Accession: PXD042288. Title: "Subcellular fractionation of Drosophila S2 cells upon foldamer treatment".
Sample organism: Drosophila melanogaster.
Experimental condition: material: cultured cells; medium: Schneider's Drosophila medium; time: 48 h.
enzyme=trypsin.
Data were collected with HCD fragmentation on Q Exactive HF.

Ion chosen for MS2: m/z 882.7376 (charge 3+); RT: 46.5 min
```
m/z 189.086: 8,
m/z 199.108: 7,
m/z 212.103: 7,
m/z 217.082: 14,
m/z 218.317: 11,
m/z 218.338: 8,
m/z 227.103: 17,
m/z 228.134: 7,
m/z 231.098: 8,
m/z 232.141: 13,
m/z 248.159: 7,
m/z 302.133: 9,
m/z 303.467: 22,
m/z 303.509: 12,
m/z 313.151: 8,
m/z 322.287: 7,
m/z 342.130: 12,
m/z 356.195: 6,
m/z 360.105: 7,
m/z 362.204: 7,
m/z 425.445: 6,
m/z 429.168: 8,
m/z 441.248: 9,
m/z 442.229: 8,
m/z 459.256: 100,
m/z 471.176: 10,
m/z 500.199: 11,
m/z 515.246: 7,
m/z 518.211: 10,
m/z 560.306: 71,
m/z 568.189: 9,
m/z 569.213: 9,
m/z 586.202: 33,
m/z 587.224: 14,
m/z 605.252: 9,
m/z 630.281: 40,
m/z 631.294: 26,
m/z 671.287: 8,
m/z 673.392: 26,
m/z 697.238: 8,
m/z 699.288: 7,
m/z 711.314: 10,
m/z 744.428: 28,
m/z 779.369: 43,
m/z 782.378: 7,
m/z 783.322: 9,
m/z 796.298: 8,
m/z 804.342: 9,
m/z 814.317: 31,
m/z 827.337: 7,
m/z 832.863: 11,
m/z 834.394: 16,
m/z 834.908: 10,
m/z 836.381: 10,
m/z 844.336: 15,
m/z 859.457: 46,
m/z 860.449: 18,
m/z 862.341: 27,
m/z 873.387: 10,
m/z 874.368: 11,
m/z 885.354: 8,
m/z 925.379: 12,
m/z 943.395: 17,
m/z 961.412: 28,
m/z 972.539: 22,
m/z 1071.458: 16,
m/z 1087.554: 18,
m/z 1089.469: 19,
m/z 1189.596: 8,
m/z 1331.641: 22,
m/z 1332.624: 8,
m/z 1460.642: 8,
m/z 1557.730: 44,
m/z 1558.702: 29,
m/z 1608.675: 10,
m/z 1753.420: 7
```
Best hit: SETEASEQVQPEDEDLDAITPNTK
Match probability: 99%
Modified residues: none
Formula: C108H172N28O49
Monoisotopic mass: 2645.1828 Da
Precursor mass error: +3.1 ppm
Share of listed intensity explained: 65%
Backbone bonds with an ion: 16 of 23
From protein: Vacuolar protein sorting-associated protein 26 (Vps26, Q9W552)
Position in protein: 445-468
Taxon: Drosophila melanogaster
Identified fragments: y4 459.256; y5 560.306; y8 859.457; y14 1557.730; y14^2+ 779.369; int PEDED 586.202; b9 961.412; y7 744.428; b8 862.341; y6 673.392; y12 1331.641; y9 972.539; b10 1089.469; y10 1087.554; b9-H2O 943.395; int PE 227.103; y15-H2O^2+ 834.394; b10-H2O 1071.458; b8-H2O 844.336; b2 217.082; b6-H2O 587.224; int PED 342.130; b5-H2O 500.199; b5 518.211; int PEDE 471.176; int TEA 302.133; y4-H2O 441.248; b6 605.252; a2 189.086; y4-NH3 442.229; int ET 231.098; b4-H2O 429.168; int TPN 313.151; int PEDEDL 699.288; int QV 228.134; int DED 360.105; y3 362.204; int PN 212.103; int TP 199.108; y2 248.159; int QVQ 356.195